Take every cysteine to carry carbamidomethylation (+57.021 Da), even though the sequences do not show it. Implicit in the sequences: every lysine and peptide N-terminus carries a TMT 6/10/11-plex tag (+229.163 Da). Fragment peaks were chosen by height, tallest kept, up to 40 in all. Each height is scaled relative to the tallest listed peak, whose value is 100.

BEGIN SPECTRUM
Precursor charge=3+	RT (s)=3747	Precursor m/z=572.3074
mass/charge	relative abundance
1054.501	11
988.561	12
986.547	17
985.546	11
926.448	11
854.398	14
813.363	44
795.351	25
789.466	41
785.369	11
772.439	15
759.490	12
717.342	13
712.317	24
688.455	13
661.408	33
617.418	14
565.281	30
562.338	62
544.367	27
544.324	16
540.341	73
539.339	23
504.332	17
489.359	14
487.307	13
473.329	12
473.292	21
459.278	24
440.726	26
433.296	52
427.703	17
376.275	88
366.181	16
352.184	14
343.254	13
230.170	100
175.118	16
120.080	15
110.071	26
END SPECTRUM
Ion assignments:
y1 +K: 376.28
y2 +G: 433.30
y3 +E: 562.34
y4 +V: 661.41
y5 +Q: 789.47
b3 +GYD: 565.28
b4 +M[+15.9949]: 712.32
b5 +T: 813.36
b6 +I: 926.45
b7 +Q: 1054.50
y3-18: 544.32
y5-17: 772.44
b5-18: 795.35
a5: 785.37
intact tag: 230.17
Candidate: GYDM[+15.9949]TIQVEGK
Confidence: 99%
PTMs: oxidation on M4
Formula: C69[13C]8H125N15[15N]2O24S
Theoretical neutral mass: 1713.9013 Da
Backbone bonds with an ion: 8 of 10
Organism: Felis catus
Neutral mass: 1713.900 Da

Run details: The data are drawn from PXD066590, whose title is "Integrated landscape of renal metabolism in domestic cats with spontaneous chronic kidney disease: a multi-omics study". The sample was sourced from Felis catus. Recorded for this sample: material: kidney cortex. Proteins were digested with trypsin. The mass spectrometer was Orbitrap Fusion Lumos.